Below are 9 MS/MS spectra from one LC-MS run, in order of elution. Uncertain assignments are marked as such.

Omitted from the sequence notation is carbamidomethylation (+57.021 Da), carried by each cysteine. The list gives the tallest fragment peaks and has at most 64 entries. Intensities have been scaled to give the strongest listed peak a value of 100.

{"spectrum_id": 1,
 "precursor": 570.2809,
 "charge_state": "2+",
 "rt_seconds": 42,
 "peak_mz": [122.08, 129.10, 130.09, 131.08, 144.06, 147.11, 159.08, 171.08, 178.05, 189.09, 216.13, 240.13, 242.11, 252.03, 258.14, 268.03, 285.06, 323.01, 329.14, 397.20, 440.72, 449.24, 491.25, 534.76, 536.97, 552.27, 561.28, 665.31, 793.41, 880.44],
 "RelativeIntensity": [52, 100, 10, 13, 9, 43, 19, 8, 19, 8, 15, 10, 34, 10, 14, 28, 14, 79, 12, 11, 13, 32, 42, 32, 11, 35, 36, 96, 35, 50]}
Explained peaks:
- 147.11: y1 +K
- 449.24: y4 +SSQ
- 665.31: y6 +SE
- 793.41: y7 +K
- 397.20: y7++
- 880.44: y8 +S
- 440.72: y8++
- 491.25: y9++ +T
- 534.76: y10++ +S
- 159.08: b2 +AS
- 129.10: y1-H2O
- 130.09: y1-NH3
- 258.14: y2-NH3
- 242.11: b3-H2O
- 329.14: b4-H2O
- 131.08: a2
- 561.28: parent-H2O++
- 171.08: int(ST-H2O)
- 189.09: int(ST)
- 216.13: int(SK)
Putative peptide: ASTSKSESSQK (0.99)
Chemical formula: C44H78N14O21; Calculated mass: 1138.5466 Da; Intensity explained: 70%; Cleavages seen: 7 of 10

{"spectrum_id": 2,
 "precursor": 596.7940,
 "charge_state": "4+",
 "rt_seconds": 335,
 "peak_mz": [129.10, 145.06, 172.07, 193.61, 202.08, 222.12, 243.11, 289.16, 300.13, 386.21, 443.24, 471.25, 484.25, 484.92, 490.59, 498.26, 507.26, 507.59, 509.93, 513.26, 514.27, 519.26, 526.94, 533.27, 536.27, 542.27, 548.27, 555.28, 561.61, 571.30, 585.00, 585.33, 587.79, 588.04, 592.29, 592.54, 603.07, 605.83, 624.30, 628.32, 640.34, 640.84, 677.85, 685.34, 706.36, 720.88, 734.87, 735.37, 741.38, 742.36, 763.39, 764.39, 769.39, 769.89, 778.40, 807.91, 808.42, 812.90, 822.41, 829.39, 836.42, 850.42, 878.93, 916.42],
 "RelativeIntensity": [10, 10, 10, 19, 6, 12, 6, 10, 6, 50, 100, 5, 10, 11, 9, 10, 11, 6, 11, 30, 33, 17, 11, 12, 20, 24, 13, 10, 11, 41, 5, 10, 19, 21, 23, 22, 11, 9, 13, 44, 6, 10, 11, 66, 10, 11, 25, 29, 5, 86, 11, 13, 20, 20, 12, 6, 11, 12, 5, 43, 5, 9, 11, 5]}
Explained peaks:
- 289.16: y3 +GGR
- 386.21: y4 +P
- 193.61: y4++
- 443.24: y5 +G
- 222.12: y5++
- 514.27: y6 +A
- 571.30: y7 +G
- 628.32: y8 +G
- 685.34: y9 +G
- 742.36: y10 +G
- 829.39: y11 +S
- 916.42: y12 +S
- 536.27: y26++++
- 243.11: b2 +QN
- 605.83: b12++
- 677.85: b14++ +SG
- 706.36: b15++ +G
- 734.87: b16++ +G
- 778.40: b17++ +S
- 519.26: b17+++
- 548.27: b18+++ +S
- 850.42: b19++ +G
- 878.93: b20++ +G
- 624.30: b22+++ +GG
- 640.34: b13-H2O++
- 769.39: b17-H2O++
- 812.90: b18-H2O++
- 592.29: parent-H2O++++
- 592.54: parent-NH3++++
- 145.06: int(GS)
- 172.07: int(GGG)
- 202.08: int(GSG)
- 735.37: b16++ iso1
- 769.89: b17-H2O++ iso1
Putative peptide: QNRRPGTGGKTGSGGGSSGGGGAGPGGR (0.99)
Chemical formula: C91H154N40O36; Calculated mass: 2383.1449 Da; Intensity explained: 71%; Cleavages seen: 14 of 27

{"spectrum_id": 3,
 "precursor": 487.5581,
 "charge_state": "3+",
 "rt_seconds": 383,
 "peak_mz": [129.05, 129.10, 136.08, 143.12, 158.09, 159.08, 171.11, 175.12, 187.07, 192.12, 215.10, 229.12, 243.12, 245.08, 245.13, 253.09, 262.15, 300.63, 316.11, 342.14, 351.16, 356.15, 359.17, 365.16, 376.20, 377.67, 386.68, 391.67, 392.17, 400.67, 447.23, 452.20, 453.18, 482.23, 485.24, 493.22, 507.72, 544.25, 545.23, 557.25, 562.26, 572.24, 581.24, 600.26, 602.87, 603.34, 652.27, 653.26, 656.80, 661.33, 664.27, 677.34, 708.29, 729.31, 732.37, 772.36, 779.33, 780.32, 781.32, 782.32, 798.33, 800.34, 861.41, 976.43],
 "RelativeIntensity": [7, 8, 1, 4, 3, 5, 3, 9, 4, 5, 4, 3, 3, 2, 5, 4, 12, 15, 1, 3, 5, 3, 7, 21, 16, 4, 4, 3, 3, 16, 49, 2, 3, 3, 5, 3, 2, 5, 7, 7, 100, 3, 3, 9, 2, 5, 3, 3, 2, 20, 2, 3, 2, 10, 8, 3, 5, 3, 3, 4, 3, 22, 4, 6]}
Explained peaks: nothing assigned
Putative peptide: none found

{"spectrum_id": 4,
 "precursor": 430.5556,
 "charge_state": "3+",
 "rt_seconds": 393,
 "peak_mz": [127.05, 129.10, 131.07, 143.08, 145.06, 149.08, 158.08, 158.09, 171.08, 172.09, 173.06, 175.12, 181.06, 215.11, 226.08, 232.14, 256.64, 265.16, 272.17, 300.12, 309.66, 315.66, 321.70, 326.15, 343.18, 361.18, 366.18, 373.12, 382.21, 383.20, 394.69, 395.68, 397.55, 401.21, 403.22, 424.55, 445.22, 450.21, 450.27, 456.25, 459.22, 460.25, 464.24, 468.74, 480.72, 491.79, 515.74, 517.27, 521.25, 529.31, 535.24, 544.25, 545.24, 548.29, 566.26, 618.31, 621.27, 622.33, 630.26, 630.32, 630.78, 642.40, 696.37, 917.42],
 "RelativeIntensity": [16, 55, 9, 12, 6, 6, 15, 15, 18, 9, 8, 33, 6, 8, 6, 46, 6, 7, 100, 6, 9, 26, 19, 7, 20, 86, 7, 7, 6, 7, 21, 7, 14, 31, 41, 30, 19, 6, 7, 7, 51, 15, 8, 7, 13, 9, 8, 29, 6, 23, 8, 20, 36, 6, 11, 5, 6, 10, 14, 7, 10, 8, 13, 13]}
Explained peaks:
- 175.12: y1 +R
- 272.17: y2 +P
- 401.21: y3 +E
- 529.31: y4 +K
- 265.16: y4++
- 642.40: y5 +L
- 321.70: y5++
- 450.27: y7++ +KE
- 158.09: y1-NH3
- 383.20: y3-H2O
- 256.64: y4-NH3++
- 226.08: b2-H2O
- 373.12: b3-H2O
- 424.55: parent-H2O+++
Putative peptide: ENM(ox)KELKEPR (0.99)
Chemical formula: C53H92N16O19S; Calculated mass: 1288.6445 Da; Intensity explained: 27%; Cleavages seen: 6 of 9

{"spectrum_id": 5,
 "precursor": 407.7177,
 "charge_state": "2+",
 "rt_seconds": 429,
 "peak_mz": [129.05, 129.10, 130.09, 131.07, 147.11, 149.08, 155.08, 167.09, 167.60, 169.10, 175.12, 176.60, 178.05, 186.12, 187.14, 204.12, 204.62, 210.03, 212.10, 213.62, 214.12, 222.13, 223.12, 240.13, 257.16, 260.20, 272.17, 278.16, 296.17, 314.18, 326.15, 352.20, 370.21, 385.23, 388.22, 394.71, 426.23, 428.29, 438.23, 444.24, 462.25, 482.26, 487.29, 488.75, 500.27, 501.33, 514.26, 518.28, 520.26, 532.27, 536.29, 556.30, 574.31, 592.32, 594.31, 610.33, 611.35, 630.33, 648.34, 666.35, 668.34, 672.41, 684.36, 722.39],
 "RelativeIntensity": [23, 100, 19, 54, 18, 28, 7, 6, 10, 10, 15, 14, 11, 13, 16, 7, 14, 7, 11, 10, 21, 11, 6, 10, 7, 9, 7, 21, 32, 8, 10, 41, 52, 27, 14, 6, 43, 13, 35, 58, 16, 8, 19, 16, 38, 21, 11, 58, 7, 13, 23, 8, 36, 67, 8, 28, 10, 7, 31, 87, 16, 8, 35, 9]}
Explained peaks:
- 175.12: y1 +R
- 272.17: y2 +P
- 186.12: b2 +KG
- 169.10: b2-NH3
Putative peptide: KGPEMPR (0.45); or something unlisted (0.55)

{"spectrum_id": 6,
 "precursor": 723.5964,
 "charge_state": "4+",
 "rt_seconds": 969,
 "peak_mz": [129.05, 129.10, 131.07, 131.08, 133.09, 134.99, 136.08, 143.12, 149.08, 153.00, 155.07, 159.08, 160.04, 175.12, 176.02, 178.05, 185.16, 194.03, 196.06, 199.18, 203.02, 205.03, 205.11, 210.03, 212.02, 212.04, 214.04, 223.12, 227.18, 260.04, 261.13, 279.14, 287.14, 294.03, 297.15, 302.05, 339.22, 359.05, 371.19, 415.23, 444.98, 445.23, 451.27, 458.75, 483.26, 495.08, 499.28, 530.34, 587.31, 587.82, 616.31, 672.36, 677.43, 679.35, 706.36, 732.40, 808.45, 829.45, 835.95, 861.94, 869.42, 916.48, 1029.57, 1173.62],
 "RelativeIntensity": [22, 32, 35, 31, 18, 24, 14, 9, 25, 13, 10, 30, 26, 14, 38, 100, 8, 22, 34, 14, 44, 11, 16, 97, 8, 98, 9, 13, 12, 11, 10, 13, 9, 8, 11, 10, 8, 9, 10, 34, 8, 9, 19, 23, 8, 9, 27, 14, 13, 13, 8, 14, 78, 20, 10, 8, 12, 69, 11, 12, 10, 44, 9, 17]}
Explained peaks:
- 175.12: y1 +R
- 530.34: y4 +LNK
- 732.40: y6 +SD
- 829.45: y7 +P
- 415.23: y7++
- 916.48: y8 +S
- 458.75: y8++
- 1029.57: y9 +L
- 1173.62: y11 +GS
- 587.31: y11++
- 672.36: y13++ +GL
- 159.08: b2 +SA
- 287.14: b3 +Q
- 131.08: a2
- 587.82: y11++ iso1
Putative peptide: SAQGTESGKDSEQENGLGSLSPSDLNKR (0.90)
Chemical formula: C115H191N37O50; Calculated mass: 2890.3541 Da; Intensity explained: 24%; Cleavages seen: 10 of 27

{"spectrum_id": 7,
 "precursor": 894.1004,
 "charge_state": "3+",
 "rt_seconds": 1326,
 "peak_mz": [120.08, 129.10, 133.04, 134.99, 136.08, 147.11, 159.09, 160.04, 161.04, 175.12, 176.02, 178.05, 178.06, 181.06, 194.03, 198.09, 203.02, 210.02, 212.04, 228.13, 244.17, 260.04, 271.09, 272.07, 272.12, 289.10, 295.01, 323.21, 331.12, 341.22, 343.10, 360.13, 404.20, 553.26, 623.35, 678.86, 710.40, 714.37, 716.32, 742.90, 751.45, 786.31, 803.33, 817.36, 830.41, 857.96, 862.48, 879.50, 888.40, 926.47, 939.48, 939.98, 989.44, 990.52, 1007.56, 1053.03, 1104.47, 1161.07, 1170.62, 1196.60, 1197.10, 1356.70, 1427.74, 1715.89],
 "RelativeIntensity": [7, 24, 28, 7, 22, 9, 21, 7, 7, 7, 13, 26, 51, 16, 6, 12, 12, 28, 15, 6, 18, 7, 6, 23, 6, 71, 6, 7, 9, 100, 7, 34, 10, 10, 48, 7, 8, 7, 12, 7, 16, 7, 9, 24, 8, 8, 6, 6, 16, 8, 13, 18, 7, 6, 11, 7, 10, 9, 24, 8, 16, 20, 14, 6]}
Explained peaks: nothing assigned
Putative peptide: unknown

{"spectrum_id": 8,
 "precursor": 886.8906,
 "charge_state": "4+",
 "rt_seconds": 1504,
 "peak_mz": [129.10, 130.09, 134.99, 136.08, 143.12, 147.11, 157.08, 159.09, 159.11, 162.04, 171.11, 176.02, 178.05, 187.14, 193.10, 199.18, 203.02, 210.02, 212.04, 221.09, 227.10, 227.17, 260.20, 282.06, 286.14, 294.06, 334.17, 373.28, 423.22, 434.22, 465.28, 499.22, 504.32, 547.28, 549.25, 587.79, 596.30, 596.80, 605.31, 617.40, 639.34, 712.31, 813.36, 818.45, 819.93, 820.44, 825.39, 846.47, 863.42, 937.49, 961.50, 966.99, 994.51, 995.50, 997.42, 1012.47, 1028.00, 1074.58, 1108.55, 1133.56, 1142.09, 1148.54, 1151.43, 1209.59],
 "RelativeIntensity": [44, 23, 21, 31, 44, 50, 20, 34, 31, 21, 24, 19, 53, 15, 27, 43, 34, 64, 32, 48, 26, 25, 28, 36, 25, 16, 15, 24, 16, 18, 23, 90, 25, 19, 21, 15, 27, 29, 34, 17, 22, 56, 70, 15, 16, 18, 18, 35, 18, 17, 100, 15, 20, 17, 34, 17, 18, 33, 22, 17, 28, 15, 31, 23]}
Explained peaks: nothing assigned
Putative peptide: no confident match

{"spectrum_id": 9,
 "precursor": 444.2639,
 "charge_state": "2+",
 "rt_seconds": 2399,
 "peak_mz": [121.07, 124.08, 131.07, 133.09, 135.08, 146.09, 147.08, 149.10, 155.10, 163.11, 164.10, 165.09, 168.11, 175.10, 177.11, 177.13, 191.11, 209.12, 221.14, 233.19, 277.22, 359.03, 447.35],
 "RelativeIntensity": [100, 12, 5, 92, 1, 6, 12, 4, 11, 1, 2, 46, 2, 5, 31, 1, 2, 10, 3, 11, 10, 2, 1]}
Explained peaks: nothing assigned
Putative peptide: not identified

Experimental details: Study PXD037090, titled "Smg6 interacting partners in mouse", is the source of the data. The sample material stems from Mus musculus. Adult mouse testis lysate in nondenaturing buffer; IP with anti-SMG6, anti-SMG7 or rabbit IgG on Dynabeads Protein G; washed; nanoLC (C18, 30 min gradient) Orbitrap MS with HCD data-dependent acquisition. Conditions of this sample: material: testis lysate; treatment: immunoprecipitation with anti-SMG6. The proteins were cleaved with trypsin. The instrument was LTQ Orbitrap Elite, and the fragmentation method was HCD.